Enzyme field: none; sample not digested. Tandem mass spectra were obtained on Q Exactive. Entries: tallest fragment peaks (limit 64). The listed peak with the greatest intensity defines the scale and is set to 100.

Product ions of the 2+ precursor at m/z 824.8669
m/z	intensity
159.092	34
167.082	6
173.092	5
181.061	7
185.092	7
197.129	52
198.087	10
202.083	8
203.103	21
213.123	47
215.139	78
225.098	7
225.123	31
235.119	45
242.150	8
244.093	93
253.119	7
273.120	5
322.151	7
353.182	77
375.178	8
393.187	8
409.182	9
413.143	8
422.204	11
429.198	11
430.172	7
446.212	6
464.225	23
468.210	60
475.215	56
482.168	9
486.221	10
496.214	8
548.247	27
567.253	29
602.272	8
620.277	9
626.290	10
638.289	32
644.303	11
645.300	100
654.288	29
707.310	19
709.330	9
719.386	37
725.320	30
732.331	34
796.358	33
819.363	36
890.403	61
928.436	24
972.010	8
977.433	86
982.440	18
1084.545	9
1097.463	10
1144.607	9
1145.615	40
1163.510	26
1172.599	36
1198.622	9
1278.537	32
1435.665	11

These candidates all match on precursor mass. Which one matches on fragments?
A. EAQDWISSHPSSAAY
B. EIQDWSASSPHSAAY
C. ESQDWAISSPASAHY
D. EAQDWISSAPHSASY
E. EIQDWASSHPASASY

B

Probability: 0.99
Annotated peaks:
253.119: y2
548.247: y5
645.300: y6
732.331: y7
819.363: y8
890.403: y9
977.433: y10
1163.510: y11
1278.537: y12
486.221: b4
225.123: b2-H2O
353.182: b3-H2O
468.210: b4-H2O
654.288: b5-H2O
725.320: b14-H2O++
215.139: a2
167.082: internal SP-H2O
185.092: internal SP
225.098: internal HS
235.119: internal PH
242.150: internal IQ
244.093: internal QD
322.151: internal SPH
393.187: internal PHSA
409.182: internal SSPH
430.172: internal QDW
464.225: internal PHSAA
159.092: imm(W)